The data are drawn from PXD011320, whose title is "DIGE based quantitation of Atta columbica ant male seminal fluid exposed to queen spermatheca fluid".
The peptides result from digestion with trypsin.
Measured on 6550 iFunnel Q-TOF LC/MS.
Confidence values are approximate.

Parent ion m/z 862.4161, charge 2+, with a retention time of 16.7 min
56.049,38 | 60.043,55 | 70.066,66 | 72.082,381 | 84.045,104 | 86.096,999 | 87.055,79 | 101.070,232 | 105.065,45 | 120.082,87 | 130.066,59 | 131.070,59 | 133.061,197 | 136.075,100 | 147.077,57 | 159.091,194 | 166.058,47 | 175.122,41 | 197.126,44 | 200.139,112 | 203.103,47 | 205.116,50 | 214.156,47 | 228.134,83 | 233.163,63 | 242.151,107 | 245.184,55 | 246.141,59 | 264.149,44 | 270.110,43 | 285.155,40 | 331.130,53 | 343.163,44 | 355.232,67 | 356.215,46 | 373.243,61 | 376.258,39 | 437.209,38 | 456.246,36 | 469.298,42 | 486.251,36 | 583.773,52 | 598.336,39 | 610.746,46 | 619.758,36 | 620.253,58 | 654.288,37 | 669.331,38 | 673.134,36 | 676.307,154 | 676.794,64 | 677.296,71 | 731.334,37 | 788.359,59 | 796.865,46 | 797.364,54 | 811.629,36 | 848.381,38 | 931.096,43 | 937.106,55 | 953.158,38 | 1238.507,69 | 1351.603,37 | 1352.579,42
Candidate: ADLHVDM(+15.99)GPDGNLQLL, 45% or another sequence or form, 55%
Neutral mass: 1722.818 Da
Peak labels:
56.049,38 [unassigned] | 60.043,55 [unassigned] | 70.066,66 [imm. P] | 72.082,381 [imm. V] | 84.045,104 [imm. Q-NH3] | 86.096,999 [imm. L/I] | 87.055,79 [imm. N] | 101.070,232 [imm. Q] | 105.065,45 [unassigned] | 120.082,87 [unassigned] | 130.066,59 [unassigned] | 131.070,59 [unassigned] | 133.061,197 [unassigned] | 136.075,100 [unassigned] | 147.077,57 [unassigned] | 159.091,194 [unassigned] | 166.058,47 [unassigned] | 175.122,41 [unassigned] | 197.126,44 [unassigned] | 200.139,112 [int. NL-CO] | 203.103,47 [unassigned] | 205.116,50 [unassigned] | 214.156,47 [int. LQ-CO] | 228.134,83 [int. NL] | 233.163,63 [unassigned] | 242.151,107 [int. LQ] | 245.184,55 [y2] | 246.141,59 [unassigned] | 264.149,44 [unassigned] | 270.110,43 [int. GPD] | 285.155,40 [int. GNL] | 331.130,53 [unassigned] | 343.163,44 [unassigned] | 355.232,67 [y3-H2O] | 356.215,46 [y3-NH3] | 373.243,61 [y3] | 376.258,39 [unassigned] | 437.209,38 [b4] | 456.246,36 [unassigned] | 469.298,42 [y4-NH3] | 486.251,36 [unassigned] | 583.773,52 [unassigned] | 598.336,39 [unassigned] | 610.746,46 [b12-H2O^2] | 619.758,36 [b12^2] | 620.253,58 [unassigned] | 654.288,37 [unassigned] | 669.331,38 [unassigned] | 673.134,36 [unassigned] | 676.307,154 [b13^2] | 676.794,64 [unassigned] | 677.296,71 [unassigned] | 731.334,37 [b14-H2O^2] | 788.359,59 [b15-NH3^2] | 796.865,46 [b15^2] | 797.364,54 [b15^2 isotope] | 811.629,36 [unassigned] | 848.381,38 [unassigned] | 931.096,43 [unassigned] | 937.106,55 [unassigned] | 953.158,38 [unassigned] | 1238.507,69 [b12] | 1351.603,37 [b13] | 1352.579,42 [unassigned]